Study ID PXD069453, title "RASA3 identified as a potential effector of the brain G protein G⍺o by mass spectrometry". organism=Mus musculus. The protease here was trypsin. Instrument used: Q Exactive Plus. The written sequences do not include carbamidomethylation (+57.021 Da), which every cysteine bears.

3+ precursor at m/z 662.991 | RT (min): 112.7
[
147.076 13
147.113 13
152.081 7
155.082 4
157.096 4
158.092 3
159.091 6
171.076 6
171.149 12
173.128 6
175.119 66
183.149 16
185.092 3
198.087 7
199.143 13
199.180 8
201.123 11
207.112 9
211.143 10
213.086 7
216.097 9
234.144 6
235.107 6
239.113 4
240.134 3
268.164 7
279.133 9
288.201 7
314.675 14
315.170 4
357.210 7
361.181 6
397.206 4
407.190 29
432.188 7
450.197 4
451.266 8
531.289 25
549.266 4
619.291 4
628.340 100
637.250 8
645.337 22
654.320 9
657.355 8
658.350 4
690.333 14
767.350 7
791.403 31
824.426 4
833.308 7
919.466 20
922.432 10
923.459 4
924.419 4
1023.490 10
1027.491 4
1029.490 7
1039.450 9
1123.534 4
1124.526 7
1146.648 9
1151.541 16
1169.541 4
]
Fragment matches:
* 628.34 = y6
* 175.12 = y1
* 791.40 = y7
* 531.29 = y5
* 314.68 = y6++
* 201.12 = internal TV
* 1023.49 = y9
* 216.10 = internal NT
* 207.11 = a2
* 268.16 = internal PGI
* 198.09 = internal NT-H2O
* 357.21 = internal VLSG
* 432.19 = b4-H2O
* 361.18 = y3
* 173.13 = internal TV-CO
* 235.11 = b2
* 155.08 = internal PG
* 549.27 = b5
* 450.20 = b4
* 158.09 = y1-NH3
Proposed peptide: YANTVLSGGTTMYPGIADR (prob. 50%); YANTVLSGGTTMYPGLADR (prob. 50%)